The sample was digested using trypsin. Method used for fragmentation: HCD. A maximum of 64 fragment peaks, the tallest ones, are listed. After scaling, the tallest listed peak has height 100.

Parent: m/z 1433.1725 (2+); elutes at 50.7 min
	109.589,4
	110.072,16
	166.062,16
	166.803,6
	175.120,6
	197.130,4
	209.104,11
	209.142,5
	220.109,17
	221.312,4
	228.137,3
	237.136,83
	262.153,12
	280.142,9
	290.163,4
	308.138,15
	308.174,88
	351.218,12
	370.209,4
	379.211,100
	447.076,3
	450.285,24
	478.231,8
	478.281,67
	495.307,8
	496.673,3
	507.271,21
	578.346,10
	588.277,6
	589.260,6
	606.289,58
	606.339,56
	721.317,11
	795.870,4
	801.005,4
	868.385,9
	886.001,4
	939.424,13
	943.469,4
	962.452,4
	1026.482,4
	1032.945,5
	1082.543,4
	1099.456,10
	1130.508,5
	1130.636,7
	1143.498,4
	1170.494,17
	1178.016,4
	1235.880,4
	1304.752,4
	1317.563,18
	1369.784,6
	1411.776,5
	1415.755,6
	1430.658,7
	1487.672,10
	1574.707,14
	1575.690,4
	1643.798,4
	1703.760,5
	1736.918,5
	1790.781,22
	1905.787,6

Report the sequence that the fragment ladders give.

Precursor record: m/z 1433.1725 | charge 2+ | neutral mass 2864.330 Da.

y ladder (C-terminus first), start = water + proton (19.018):
y1 175.120: +156.102 = R
y2 262.153: +87.033 = S
y4 478.231: +216.078 = a gap that may be D + T, or E + S (this step gives no order)
y5 606.289: +128.058 = Q
y6 721.317: +115.028 = D
y7 868.385: +147.068 = F
y8 939.424: +71.039 = A
y9 1099.456: +160.032 = C(+57.02)
y10 1170.494: +71.038 = A
y11 1317.563: +147.069 = F
y12 1430.658: +113.095 = L/I
y13 1487.672: +57.014 = G
y14 1574.707: +87.035 = S
y15 1703.760: +129.053 = E
y16 1790.781: +87.021 = S
Remainder from the last y ion to MH+: 1074.56 = a gap that this step does not resolve

b ions: N-terminus first, starting mass one proton (1.007):
b2 237.136: +236.129 = a gap that may be H + V (this step gives no order)
b3 308.174: +71.038 = A
b4 379.211: +71.037 = A
b5 478.281: +99.070 = V
b6 606.339: +128.058 = Q

Across the two ladders, b 606.339 to the complement of y 1790.781: 469.22 = a gap that this step does not resolve

Combined: <236.129>AAVQ<469.22>SESGLFAC(cam)AFDQ<216.078>SR. These steps give only the mass of each gap. Any L could be I.

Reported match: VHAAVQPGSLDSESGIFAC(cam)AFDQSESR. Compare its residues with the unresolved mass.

VH accounts for the 236.129 gap (calc. 236.127).
PGSLD accounts for the 469.22 gap (calc. 469.217).
SE accounts for the 216.078 gap (calc. 216.075).
Total: 2864.304 Da calculated, 2864.330 Da from the precursor.

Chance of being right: 99%
Identified fragments:
110.07 imm(H)
175.12 y(1)
209.10 internal HA
209.14 a(2)
228.14 internal VQ
237.14 b(2)
262.15 y(2)
280.14 internal HAA
290.16 b(3)-18
308.17 b(3)
351.22 a(4)
370.21 internal AAVQ
379.21 b(4)
450.29 a(5)
478.23 y(4)
478.28 b(5)
578.35 a(6)
588.28 y(5)-18
589.26 y(5)-17
606.29 y(5)
606.34 b(6)
721.32 y(6)
868.39 y(7)
939.42 y(8)
1099.46 y(9)
1170.49 y(10)
1317.56 y(11)
1430.66 y(12)
1487.67 y(13)
1574.71 y(14)
1703.76 y(15)
1790.78 y(16)